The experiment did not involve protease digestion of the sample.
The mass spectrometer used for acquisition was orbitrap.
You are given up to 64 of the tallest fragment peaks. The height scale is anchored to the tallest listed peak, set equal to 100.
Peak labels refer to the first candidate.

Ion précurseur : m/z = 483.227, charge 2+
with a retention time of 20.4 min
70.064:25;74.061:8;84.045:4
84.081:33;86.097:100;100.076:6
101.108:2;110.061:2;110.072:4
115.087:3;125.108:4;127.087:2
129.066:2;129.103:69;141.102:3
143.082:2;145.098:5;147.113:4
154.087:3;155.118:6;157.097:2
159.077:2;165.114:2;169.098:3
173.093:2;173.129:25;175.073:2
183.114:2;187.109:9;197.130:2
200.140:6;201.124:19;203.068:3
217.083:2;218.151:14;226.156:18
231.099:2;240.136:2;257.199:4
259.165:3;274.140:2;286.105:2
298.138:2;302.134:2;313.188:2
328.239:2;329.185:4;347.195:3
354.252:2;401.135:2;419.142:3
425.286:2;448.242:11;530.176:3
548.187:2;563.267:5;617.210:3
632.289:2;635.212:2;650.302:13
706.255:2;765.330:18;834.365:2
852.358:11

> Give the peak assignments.
147.113 -> y1 +K, 218.151 -> y2 +A, 347.195 -> y3 +E, 448.242 -> y4 +T, 563.267 -> y5 +D, 650.302 -> y6 +S, 765.330 -> y7 +D, 852.358 -> y8 +S, 201.124 -> b2 +LS, 129.103 -> y1-H2O, 200.140 -> y2-H2O, 329.185 -> y3-H2O, 632.289 -> y6-H2O, 183.114 -> b2-H2O, 298.138 -> b3-H2O, 173.129 -> a2, 175.073 -> internal-SD-CO, 203.068 -> internal-SD, 217.083 -> internal-DT, 231.099 -> internal-TE, 302.134 -> internal-TEA, 419.142 -> internal-DSDT, 74.061 -> T immonium, 84.045 -> E-H2O immonium, 84.081 -> K-NH3 immonium, 86.097 -> L/I immonium, 101.108 -> K immonium

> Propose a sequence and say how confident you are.
LSDSDTEAK, 0.99